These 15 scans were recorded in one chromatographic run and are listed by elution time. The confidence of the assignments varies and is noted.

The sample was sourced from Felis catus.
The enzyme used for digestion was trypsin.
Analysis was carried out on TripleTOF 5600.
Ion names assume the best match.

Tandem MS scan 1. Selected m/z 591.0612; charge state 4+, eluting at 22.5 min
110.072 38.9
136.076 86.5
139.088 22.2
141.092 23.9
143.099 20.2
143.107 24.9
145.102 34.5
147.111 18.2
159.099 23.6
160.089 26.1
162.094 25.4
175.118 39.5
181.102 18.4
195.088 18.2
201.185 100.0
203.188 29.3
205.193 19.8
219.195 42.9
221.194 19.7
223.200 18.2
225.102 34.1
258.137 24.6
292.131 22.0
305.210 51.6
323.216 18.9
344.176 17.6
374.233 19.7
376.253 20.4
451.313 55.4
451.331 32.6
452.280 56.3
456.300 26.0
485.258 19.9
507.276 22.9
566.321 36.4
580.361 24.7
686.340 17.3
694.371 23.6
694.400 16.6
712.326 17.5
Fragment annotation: 451.313 is y1; 580.361 is y2; 452.280 is b1; 566.321 is b2; 694.371 is b3; 110.072 is H immonium; 136.076 is Y immonium; 305.210 is cleaved tag
Sequence: (itraq8)-FNQTYQLSHGTAEEK(itraq8)
Confidence: highly likely
Precursor mass error: -2.8 ppm; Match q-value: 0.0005; Protein's organism: Felis catus; Observed mass: 2360.216 Da

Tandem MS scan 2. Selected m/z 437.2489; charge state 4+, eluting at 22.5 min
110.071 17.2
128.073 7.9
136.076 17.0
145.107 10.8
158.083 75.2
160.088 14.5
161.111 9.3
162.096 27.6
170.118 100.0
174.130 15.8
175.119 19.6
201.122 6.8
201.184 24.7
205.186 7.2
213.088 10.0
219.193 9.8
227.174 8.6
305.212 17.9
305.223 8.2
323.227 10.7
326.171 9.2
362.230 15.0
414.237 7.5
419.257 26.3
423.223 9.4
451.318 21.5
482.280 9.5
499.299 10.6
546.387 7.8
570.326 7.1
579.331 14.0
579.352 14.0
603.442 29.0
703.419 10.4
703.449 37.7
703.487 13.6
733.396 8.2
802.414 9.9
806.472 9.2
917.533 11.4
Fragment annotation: 175.119 is y1; 482.280 is y4; 579.331 is y5; 806.472 is y7; 419.257 is b1; 110.071 is H immonium; 305.212 is cleaved tag
Sequence: (itraq8)-NPPDIVVQPGHIR
Confidence: highly likely
Precursor mass error: -12.9 ppm; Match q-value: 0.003; Protein's organism: Felis catus; Observed mass: 1744.966 Da

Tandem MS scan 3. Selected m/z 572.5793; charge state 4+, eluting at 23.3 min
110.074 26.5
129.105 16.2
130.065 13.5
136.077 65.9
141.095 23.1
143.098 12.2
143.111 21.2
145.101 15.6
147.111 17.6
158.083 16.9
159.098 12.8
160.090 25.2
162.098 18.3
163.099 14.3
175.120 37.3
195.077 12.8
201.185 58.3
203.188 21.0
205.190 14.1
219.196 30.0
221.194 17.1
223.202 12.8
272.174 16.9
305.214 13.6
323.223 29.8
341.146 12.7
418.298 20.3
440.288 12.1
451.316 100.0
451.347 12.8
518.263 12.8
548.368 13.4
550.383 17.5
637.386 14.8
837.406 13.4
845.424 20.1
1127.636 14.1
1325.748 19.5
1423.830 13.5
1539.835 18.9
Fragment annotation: 451.316 is y1; 550.383 is y2; 418.298 is b1; 1127.636 is b7; 1325.748 is b9; 1539.835 is b11; 305.214 is cleaved tag
Sequence: (itraq8)-LERPPETPTVDPTVK(itraq8)
Confidence: highly likely
Precursor mass error: -7.2 ppm; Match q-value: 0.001; Protein's organism: Felis catus; Observed mass: 2286.288 Da

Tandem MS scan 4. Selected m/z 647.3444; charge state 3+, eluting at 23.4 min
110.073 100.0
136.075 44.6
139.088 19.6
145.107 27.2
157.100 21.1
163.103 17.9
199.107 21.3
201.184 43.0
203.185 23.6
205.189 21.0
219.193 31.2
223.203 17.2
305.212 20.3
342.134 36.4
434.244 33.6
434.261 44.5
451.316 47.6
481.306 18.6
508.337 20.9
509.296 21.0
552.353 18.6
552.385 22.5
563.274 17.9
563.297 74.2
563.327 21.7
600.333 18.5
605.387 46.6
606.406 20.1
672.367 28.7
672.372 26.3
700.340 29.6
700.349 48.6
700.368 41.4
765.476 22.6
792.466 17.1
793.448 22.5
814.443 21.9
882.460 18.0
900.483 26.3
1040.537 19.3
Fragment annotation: 451.316 is y1; 1040.537 is y6; 434.261 is b1; 563.297 is b2; 700.349 is b3; 900.483 is b5; 882.460 is b5-H2O; 672.367 is a3; 110.073 is H immonium; 305.212 is cleaved tag
Sequence: (itraq8)-EEHLSPEDFTK(itraq8)
Confidence: almost certain
Precursor mass error: -1.8 ppm; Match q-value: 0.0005; Protein's organism: Felis catus; Observed mass: 1939.011 Da

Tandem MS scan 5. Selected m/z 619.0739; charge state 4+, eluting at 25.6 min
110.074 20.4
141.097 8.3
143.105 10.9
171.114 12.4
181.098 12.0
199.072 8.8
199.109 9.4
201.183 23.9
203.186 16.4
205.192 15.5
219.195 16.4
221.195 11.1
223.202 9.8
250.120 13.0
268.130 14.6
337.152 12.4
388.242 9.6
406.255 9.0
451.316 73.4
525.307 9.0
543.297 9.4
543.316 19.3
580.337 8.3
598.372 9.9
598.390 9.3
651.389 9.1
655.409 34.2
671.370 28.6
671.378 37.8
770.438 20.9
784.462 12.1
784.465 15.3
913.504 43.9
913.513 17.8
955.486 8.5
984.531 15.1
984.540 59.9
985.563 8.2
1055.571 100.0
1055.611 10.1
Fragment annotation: 451.316 is y1; 598.390 is y2; 655.409 is y3; 770.438 is y4; 406.255 is b1; 543.316 is b2; 671.378 is b3; 784.462 is b4; 913.504 is b5; 984.540 is b6; 1055.571 is b7; 525.307 is b2-H2O; 171.114 is PT-CO internal; 181.098 is PT-H2O internal; 199.109 is PT internal; 110.074 is H immonium
Sequence: (itraq8)-THQIEAAPTSSEFDGFK(itraq8)
Confidence: almost certain
Precursor mass error: -3.3 ppm; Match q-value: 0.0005; Protein's organism: Felis catus; Observed mass: 2472.266 Da

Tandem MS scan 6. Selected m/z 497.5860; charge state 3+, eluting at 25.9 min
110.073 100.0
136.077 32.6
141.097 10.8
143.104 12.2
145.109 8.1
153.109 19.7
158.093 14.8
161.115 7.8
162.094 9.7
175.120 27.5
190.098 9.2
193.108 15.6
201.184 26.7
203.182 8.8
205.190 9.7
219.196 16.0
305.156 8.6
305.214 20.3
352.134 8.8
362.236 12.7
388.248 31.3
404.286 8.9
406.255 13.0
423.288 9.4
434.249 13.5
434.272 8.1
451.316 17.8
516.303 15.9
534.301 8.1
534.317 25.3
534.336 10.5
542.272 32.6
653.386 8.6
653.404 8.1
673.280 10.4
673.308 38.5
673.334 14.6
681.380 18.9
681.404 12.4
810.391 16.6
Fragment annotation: 175.120 is y1; 542.272 is y4; 673.308 is y5; 406.255 is b1; 534.317 is b2; 681.380 is b3; 158.093 is y1-NH3; 305.156 is y2-NH3; 516.303 is b2-H2O; 653.386 is a3; 352.134 is MGY internal; 110.073 is H immonium; 136.077 is Y immonium; 305.214 is cleaved tag
Sequence: (itraq8)-TQFHMGYFR
Confidence: almost certain
Precursor mass error: -5.5 ppm; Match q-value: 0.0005; Protein's organism: Felis catus; Observed mass: 1489.736 Da

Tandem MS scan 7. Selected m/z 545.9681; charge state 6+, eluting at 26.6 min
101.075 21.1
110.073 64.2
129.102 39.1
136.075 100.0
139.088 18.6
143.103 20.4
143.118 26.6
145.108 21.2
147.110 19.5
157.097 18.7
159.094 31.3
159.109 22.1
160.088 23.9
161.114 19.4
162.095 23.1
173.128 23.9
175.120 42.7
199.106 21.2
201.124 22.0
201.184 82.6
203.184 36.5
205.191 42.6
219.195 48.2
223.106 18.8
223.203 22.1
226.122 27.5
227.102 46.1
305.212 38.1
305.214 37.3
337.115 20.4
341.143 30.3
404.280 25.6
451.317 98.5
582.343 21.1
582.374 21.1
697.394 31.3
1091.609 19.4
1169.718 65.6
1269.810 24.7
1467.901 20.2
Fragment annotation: 451.317 is y1; 697.394 is y3; 404.280 is b1; 1169.718 is b8; 1467.901 is b11; 305.212 is cleaved tag
Sequence: (itraq8)-VLRPQVTAVAQQNQGEVPEPQDMK(itraq8)
Confidence: about even
Observed mass: 3269.765 Da

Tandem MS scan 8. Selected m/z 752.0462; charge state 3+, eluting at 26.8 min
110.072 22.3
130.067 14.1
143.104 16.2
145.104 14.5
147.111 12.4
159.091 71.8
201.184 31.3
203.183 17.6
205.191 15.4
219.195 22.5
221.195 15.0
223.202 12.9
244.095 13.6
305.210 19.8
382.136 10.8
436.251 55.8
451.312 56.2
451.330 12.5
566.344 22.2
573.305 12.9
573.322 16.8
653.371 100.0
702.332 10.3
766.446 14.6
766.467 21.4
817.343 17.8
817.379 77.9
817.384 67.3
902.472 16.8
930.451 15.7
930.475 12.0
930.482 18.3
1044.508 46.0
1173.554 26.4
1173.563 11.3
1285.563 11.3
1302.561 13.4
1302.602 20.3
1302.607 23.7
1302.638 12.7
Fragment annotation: 451.312 is y1; 566.344 is y2; 653.371 is y3; 766.467 is y4; 436.251 is b1; 573.305 is b2; 817.384 is b4; 930.475 is b5; 1044.508 is b6; 1173.554 is b7; 1302.602 is b8; 1285.563 is b8-NH3; 902.472 is a5; 382.136 is HED internal; 110.072 is H immonium; 159.091 is W immonium; 305.210 is cleaved tag
Sequence: (itraq8)-MHEDINEEWISDK(itraq8)
Confidence: almost certain
Precursor mass error: -1.3 ppm; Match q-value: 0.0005; Protein's organism: Felis catus; Observed mass: 2253.117 Da

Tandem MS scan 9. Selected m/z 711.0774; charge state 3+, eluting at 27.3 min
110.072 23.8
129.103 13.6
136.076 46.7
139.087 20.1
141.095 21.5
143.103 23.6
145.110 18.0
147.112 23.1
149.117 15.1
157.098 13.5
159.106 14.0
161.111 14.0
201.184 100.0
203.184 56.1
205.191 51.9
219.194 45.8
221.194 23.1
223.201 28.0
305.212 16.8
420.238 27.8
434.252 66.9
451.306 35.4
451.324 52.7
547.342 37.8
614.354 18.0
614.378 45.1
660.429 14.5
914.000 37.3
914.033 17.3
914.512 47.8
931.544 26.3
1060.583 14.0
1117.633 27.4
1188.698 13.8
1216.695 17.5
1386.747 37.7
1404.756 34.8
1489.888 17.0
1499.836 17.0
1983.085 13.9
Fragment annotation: 451.324 is y1; 614.378 is y2; 434.252 is b1; 547.342 is b2; 660.429 is b3; 931.544 is b5; 1060.583 is b6; 1117.633 is b7; 1216.695 is b8; 1404.756 is b10; 914.512 is b5-NH3; 1386.747 is b10-H2O; 1499.836 is b11-H2O; 129.103 is GV-CO internal; 157.098 is GV internal; 136.076 is Y immonium; 305.212 is cleaved tag
Sequence: (itraq8)-ELIRDEGVTSLYK(itraq8)
Confidence: almost certain
Precursor mass error: -2.0 ppm; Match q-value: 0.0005; Protein's organism: Felis catus; Observed mass: 2130.210 Da

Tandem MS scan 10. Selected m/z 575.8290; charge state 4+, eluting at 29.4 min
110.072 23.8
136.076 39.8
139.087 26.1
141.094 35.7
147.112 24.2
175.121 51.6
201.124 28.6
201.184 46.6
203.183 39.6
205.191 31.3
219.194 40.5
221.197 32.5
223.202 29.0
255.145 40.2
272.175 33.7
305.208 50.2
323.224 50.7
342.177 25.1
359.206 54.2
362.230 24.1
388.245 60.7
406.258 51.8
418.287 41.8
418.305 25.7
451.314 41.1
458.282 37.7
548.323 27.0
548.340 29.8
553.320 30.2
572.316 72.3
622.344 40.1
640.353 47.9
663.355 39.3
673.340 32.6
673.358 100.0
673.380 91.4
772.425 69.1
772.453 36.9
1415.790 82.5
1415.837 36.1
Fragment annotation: 175.121 is y1; 272.175 is y2; 359.206 is y3; 572.316 is y5; 673.358 is y6; 772.425 is y7; 406.258 is b1; 553.320 is b2; 640.353 is b3; 1415.790 is b7; 255.145 is y2-NH3; 342.177 is y3-NH3; 1415.837 is y10-NH3; 622.344 is b3-H2O; 201.124 is SL internal; 663.355 is DK(itraq8)D internal; 305.208 is cleaved tag
Sequence: (itraq8)-TFSLDK(itraq8)DIVTNVSPR
Confidence: almost certain
Precursor mass error: -5.6 ppm; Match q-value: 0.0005; Protein's organism: Felis catus; Observed mass: 2299.287 Da

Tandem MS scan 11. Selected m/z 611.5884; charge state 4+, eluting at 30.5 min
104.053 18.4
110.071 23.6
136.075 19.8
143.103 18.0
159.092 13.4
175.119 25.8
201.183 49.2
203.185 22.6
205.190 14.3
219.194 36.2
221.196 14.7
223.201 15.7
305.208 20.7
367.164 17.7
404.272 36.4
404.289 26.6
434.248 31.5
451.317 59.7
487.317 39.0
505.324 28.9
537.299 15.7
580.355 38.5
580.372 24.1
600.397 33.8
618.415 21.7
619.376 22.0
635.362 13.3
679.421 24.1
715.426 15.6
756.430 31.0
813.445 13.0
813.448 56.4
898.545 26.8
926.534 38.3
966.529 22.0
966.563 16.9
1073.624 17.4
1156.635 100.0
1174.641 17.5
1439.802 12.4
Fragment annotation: 451.317 is y1; 580.355 is y2; 679.421 is y3; 1156.635 is y8; 635.362 is y9²⁺; 404.289 is b1; 619.376 is b3; 756.430 is b4; 813.448 is b5; 926.534 is b6; 1073.624 is b7; 537.299 is b7²⁺; 1174.641 is b8; 898.545 is a6; 104.053 is M immonium; 110.071 is H immonium
Sequence: (itraq8)-VNTHGIFTISTASMVEK(itraq8)
Confidence: almost certain
Precursor mass error: -6.4 ppm; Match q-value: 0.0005; Protein's organism: Felis catus; Observed mass: 2442.324 Da

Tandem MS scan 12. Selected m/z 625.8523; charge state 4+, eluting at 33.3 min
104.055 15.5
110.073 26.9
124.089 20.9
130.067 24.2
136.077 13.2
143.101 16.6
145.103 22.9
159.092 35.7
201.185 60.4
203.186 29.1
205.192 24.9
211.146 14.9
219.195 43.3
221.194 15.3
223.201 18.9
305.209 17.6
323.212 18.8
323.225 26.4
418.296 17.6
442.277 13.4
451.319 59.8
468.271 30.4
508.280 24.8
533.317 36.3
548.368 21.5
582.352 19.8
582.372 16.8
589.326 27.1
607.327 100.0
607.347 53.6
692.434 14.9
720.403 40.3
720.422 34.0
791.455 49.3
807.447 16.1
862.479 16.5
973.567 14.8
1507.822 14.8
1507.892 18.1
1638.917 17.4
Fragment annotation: 451.319 is y1; 582.352 is y2; 1507.892 is y10; 1638.917 is y11; 607.327 is b4; 720.422 is b5; 791.455 is b6; 862.479 is b7; 589.326 is b4-H2O; 104.055 is M immonium
Sequence: (itraq8)-SGTGIAAMSVMRPELIMK(itraq8)
Confidence: highly likely
Precursor mass error: -1.4 ppm; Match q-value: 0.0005; Protein's organism: Felis catus; Observed mass: 2499.380 Da

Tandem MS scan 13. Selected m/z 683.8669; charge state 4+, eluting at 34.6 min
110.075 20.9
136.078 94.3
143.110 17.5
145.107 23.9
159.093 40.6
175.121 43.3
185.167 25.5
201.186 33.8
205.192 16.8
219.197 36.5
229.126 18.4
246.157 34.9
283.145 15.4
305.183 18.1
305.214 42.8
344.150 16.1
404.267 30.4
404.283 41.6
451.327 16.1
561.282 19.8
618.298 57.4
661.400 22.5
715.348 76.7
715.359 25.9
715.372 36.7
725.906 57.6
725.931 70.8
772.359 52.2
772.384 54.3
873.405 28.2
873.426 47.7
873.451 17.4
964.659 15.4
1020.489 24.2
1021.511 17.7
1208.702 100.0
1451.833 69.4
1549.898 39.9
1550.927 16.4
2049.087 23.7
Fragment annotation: 175.121 is y1; 246.157 is y2; 561.282 is y4; 618.298 is y5; 715.348 is y6; 772.384 is y7; 873.426 is y8; 1020.489 is y9; 404.283 is b1; 1208.702 is b5; 661.400 is b6²⁺; 725.931 is b7²⁺; 1549.898 is b8; 229.126 is y2-NH3; 136.078 is Y immonium; 159.093 is W immonium; 305.214 is cleaved tag
Sequence: (itraq8)-VQK(itraq8)EDIEVYFTGPGWEAR
Confidence: almost certain
Precursor mass error: -1.7 ppm; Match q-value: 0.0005; Protein's organism: Felis catus; Observed mass: 2731.438 Da

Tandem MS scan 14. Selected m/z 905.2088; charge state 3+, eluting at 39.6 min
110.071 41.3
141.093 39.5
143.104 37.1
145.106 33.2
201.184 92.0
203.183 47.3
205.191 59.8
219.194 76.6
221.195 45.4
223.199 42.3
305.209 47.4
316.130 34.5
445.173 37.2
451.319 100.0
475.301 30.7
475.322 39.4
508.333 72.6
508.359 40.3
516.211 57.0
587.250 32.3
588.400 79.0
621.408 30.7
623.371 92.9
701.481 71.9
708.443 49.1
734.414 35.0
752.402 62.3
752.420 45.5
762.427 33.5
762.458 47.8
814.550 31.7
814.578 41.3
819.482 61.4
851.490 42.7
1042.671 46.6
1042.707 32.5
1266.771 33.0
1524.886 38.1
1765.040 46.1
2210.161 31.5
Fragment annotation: 451.319 is y1; 708.443 is y4; 475.301 is y6²⁺; 475.322 is b2; 588.400 is b3; 701.481 is b4; 814.578 is b5; 1042.671 is b7; 1266.771 is b9; 762.427 is b11²⁺; 1765.040 is b13; 819.482 is y5-NH3; 110.071 is H immonium; 305.209 is cleaved tag
Sequence: (itraq8)-GLILLIDHSQELQLQSGLK(itraq8)
Confidence: almost certain
Precursor mass error: +1.7 ppm; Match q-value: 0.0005; Protein's organism: Felis catus; Observed mass: 2712.605 Da

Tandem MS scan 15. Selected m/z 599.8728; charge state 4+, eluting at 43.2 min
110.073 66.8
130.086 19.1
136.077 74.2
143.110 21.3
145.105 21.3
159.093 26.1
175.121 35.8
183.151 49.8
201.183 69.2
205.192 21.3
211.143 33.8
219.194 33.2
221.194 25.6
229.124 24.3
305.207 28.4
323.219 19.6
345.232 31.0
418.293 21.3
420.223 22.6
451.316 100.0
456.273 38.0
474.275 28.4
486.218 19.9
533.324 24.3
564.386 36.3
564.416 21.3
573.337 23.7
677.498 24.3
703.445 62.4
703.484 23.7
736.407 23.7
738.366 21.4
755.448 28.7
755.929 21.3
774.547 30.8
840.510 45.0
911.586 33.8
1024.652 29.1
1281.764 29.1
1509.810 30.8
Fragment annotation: 451.316 is y1; 564.416 is y2; 677.498 is y3; 774.547 is y4; 703.484 is b4; 840.510 is b5; 911.586 is b6; 1024.652 is b7; 1281.764 is b10; 755.448 is b12²⁺; 110.073 is H immonium
Sequence: (itraq8)-TLLAHAIAGELDLPILK(itraq8)
Confidence: highly likely
Precursor mass error: -1.8 ppm; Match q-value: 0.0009; Protein's organism: Felis catus; Observed mass: 2395.462 Da